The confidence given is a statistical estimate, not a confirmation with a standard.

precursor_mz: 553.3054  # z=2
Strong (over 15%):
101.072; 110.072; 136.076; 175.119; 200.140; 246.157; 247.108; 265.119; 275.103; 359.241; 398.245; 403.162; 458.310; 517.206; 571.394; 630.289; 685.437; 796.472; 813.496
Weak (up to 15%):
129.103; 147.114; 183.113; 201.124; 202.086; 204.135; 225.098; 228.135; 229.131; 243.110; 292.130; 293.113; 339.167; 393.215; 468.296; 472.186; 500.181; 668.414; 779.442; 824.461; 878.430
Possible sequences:
1. EYQNLVIAR: 0.99
Modifications: none
Chemical formula: C49H80N14O15
Precursor mass error: +3.2 ppm
Species: Plasmodium falciparum
Measured neutral mass: 1104.596 Da
Fragment ions: 101.07 immonium Q; 136.08 immonium Y; 175.12 y1; 200.14 int(NL-CO); 228.14 int(NL); 229.13 y2-NH3; 243.11 int(QN); 246.16 y2; 265.12 a2; 275.10 b2-H2O; 292.13 int(YQ); 293.11 b2; 359.24 y3; 403.16 b3-H2O; 458.31 y4; 517.21 b4-H2O; 571.39 y5; 630.29 b5-H2O; 668.41 y6-NH3; 685.44 y6; 796.47 y7-NH3; 813.50 y7

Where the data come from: Organism of origin: Plasmodium falciparum 3D7. Recorded for this sample: strain: 3D7; material: gametocytes; extract: acid-extracted histones, in-gel digest. Digestion protease: trypsin. MS used: Q Exactive Plus.